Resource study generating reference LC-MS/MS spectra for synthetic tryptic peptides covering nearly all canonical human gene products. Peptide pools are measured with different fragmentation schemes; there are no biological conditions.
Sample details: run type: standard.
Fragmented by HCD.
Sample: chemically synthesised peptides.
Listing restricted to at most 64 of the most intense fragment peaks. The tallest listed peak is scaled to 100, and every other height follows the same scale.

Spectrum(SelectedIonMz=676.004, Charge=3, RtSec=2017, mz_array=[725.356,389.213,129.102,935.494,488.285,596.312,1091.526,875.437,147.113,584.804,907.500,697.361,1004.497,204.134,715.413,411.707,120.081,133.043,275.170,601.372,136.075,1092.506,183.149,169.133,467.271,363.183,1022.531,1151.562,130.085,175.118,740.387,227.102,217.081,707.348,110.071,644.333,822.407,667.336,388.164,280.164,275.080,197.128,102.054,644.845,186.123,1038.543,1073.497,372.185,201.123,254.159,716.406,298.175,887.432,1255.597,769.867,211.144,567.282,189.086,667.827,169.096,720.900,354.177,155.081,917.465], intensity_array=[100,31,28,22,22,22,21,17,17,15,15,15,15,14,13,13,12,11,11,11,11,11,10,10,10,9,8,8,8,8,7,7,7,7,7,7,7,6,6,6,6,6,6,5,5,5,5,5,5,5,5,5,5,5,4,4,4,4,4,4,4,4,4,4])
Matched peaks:
mz,ion
147.113,y1
204.134,y2
275.170,y3
389.213,y4
488.285,y5
601.372,y6
715.413,y7
875.437,y8
1004.497,y9
1091.526,y10
254.159,b2
467.271,b4
596.312,b5
725.356,b6
363.183,b6²⁺
822.407,b7
411.707,b7²⁺
935.494,b8
1022.531,b9
1151.562,b10
769.867,b13²⁺
129.102,y1-H2O
130.085,y1-NH3
186.123,y2-H2O
372.185,y4-NH3
1073.497,y10-H2O
707.348,b6-H2O
354.177,b6-H2O²⁺
567.282,b10-H2O²⁺
697.361,a6
907.500,a8
183.149,int. PL-CO
189.086,int. SE-CO
201.123,int. LS
211.144,int. PL
217.081,int. SE
227.102,int. EP
275.080,int. C(cam)N
280.164,int. PLS-H2O
298.175,int. PLS
388.164,int. C(cam)NL
102.054,imm(E)
133.043,imm(C(cam))
Proposed peptide: RPNVEEPLSEC(cam)NLVNAGK
Certainty: confident, 99%
PTMs: carbamidomethylation on C11
Chemical formula: C84H140N26O30S
Calculated mass: 2024.9949 Da
Backbone bonds with an ion: 15 of 17
Precursor neutral mass: 2024.990 Da
Order not shown by the fragments: R1-P2, N3-V4